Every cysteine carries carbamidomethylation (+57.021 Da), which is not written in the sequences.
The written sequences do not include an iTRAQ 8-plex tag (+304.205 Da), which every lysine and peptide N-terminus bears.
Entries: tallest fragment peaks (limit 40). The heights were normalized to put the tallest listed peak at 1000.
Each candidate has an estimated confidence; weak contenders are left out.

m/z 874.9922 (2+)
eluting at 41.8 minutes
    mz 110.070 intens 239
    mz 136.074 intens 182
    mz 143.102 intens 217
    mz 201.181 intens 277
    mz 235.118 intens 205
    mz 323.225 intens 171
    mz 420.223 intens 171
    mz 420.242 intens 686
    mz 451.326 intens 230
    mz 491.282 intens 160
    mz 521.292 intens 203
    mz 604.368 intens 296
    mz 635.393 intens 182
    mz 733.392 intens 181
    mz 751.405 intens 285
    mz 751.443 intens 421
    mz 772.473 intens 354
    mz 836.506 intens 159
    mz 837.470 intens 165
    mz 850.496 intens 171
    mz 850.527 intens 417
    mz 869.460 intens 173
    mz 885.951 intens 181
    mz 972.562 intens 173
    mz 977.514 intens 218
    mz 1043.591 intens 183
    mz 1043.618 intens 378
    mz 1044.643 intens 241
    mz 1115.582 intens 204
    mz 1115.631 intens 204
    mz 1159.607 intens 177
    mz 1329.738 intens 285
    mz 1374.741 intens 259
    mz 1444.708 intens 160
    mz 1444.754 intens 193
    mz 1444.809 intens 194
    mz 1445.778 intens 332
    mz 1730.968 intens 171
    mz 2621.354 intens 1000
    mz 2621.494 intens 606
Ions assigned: 420.24 is b1 | 521.29 is b2 | 772.47 is y8 | 977.51 is b6 | 1329.74 is y13
Call: DTLEVDAALIATGR
Reliability: possible, 60%
Alternative assignments: n/a
Measured neutral mass: 1747.970 Da

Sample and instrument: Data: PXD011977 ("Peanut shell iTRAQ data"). Species sampled: Arachis hypogaea. The sample: run type: fraction series; material: shell; extract: high-pH reversed-phase peptide fraction; itraq channels: mixed treatment conditions. Protein cleavage by trypsin. Data were collected on TripleTOF 5600.